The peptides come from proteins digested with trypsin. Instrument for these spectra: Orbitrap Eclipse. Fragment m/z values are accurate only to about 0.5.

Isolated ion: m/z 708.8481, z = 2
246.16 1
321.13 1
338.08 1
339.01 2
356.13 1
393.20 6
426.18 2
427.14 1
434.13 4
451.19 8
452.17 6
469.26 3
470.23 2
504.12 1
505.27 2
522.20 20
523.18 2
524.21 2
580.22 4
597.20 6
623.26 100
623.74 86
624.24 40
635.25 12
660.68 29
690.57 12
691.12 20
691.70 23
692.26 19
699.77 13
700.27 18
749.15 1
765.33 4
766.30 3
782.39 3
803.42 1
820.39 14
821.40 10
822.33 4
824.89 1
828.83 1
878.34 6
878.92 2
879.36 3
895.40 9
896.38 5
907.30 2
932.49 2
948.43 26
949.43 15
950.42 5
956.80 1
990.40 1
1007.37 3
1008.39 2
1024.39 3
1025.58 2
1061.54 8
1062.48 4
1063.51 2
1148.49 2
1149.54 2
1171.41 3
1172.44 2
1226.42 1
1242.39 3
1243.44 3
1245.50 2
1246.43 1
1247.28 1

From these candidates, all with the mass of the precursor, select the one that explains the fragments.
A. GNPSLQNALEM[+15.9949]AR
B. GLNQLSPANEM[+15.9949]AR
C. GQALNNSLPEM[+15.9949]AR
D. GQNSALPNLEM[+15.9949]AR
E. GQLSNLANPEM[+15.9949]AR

A fits best. Compare the matched b and y ions: 18 for A, 9 for B, 8 for C, 10 for D and 7 for E.

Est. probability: 99%
Peaks accounted for: 246.16 is y2, 393.20 is y3, 451.19 is b5-H2O, 469.26 is b5, 505.27 is y4-NH3, 522.20 is y4, 523.18 is y4 M+1, 580.22 is b6-NH3, 597.20 is b6, 623.26 is y11++, 635.25 is y5, 699.77 is prec-H2O++, 765.33 is b8-NH3, 766.30 is b8-NH3 M+1, 782.39 is b8, 820.39 is y7, 878.34 is b9-NH3, 895.40 is b9, 896.38 is b9 M+1, 948.43 is y8, 949.43 is y8 M+1, 1007.37 is b10-NH3, 1008.39 is b10-NH3 M+1, 1024.39 is b10, 1025.58 is b10 M+1, 1061.54 is y9, 1062.48 is y9 M+1, 1148.49 is y10, 1171.41 is b11, 1172.44 is b11 M+1, 1245.50 is y11, 1246.43 is y11 M+1